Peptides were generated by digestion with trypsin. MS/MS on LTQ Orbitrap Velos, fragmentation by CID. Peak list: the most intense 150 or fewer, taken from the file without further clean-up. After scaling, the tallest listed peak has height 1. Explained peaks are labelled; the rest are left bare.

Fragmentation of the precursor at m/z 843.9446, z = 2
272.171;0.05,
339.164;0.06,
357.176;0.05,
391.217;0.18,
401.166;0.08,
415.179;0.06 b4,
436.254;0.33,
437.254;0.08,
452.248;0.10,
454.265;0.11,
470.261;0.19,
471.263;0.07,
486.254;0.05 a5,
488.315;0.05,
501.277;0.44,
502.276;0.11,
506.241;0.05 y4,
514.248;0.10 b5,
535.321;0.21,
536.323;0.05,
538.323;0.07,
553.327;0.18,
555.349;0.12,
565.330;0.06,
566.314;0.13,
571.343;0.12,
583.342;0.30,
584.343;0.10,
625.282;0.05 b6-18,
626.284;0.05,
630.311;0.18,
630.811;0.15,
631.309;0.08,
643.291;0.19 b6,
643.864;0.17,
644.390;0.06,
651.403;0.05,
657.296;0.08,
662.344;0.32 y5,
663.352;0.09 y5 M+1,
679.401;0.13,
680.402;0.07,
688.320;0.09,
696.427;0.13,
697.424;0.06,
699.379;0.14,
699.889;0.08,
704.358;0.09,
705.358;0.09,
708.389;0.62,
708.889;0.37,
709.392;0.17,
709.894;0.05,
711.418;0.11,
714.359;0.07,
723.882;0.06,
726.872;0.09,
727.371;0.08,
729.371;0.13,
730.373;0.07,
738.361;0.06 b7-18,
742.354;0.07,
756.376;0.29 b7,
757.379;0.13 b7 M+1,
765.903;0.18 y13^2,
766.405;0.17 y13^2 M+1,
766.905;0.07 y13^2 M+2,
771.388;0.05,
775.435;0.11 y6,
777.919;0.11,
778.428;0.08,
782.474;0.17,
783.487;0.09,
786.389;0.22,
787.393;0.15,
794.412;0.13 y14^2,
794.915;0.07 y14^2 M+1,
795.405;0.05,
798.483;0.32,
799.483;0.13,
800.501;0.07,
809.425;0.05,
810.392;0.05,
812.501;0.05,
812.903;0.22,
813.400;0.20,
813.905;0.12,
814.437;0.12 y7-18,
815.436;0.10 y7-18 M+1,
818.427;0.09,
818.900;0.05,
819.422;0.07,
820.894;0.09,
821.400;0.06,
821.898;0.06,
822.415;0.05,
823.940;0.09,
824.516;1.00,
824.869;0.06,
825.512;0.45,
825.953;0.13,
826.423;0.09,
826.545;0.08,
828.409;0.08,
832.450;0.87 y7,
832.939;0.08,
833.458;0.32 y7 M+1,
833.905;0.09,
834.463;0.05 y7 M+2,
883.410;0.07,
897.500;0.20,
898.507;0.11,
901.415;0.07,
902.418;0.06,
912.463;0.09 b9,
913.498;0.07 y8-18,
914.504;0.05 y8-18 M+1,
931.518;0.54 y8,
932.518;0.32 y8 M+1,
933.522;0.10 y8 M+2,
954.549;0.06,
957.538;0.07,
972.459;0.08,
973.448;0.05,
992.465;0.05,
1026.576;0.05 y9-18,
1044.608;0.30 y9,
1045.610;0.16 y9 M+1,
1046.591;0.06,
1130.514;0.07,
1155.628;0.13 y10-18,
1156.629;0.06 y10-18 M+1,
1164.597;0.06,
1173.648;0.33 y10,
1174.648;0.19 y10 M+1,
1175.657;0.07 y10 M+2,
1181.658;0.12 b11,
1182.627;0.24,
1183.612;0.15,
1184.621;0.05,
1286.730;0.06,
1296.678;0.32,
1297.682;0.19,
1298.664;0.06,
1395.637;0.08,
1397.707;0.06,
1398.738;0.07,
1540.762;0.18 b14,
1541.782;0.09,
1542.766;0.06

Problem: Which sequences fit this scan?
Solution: VGEEVEIVGIRETQ(+0.98)K (high)

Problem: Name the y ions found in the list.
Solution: y4, y5, y6, y7, y8, y9, y10, y13 and y14.